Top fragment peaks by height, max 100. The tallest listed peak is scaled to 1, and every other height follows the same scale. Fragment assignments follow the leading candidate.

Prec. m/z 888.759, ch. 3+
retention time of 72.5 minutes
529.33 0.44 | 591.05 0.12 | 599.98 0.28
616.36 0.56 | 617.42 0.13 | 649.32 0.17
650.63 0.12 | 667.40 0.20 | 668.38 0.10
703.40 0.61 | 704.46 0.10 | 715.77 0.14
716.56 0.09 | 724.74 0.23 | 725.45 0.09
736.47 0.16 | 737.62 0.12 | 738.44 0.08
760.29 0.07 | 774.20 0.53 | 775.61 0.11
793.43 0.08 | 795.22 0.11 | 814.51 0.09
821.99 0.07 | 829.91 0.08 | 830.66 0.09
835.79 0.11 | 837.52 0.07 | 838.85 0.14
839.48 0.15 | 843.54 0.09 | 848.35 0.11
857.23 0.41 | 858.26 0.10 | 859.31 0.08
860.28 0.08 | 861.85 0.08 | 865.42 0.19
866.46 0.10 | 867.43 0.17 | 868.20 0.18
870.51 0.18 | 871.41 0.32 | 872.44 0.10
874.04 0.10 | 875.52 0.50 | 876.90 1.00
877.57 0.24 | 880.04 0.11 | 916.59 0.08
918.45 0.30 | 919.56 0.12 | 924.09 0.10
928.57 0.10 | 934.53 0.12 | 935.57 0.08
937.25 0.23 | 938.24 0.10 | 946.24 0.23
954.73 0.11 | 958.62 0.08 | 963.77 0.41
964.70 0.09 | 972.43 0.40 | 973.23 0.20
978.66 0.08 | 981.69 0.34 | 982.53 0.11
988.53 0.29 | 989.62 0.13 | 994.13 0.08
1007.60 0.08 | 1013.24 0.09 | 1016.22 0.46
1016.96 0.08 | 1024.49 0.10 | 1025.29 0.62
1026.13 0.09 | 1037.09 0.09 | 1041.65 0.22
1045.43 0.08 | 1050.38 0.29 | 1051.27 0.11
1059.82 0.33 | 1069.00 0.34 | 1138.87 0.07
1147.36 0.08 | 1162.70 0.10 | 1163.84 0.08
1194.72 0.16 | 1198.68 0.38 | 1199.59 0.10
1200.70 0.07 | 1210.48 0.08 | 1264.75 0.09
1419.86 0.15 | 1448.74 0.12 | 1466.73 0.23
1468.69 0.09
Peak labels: y5 529.33 | y6 +S 616.36 | y7 +S 703.40 | y9 +TA 875.52 | y10 +L 988.53 | y12 +PI 1198.68 | y12^2 599.98 | y13^2 +T 650.63 | y16^2 +EIT 821.99 | b13 1466.73 | b15^2 +PI 838.85 | b17^2 +LT 946.24 | b18^2 +A 981.69 | b19^2 +S 1025.29 | b20^2 +S 1069.00 | b15-18^2 829.91 | b19-18^2 1016.22 | y6 isotope 617.42 | y7 isotope 704.46 | y12 isotope 1199.59
Possible identities:
#1 SSM(+15.99)LDHGFMEITTPILTASSPEGAR 0.60
#2 SSMLDHGFM(+15.99)EITTPILTASSPEGAR 0.40
Too few site-determining ions to place the modification firmly.
Source protein: Aspartate--tRNA ligase (aspS, A0A1M6BWM7); Taxon: Butyrivibrio fibrisolvens

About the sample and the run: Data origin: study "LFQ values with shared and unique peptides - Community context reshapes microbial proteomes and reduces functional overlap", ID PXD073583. Sample details: medium: YCFA medium. Digestion protease: trypsin. Method used for fragmentation: CID. MS2 resolution: low (0.5 m/z tolerance).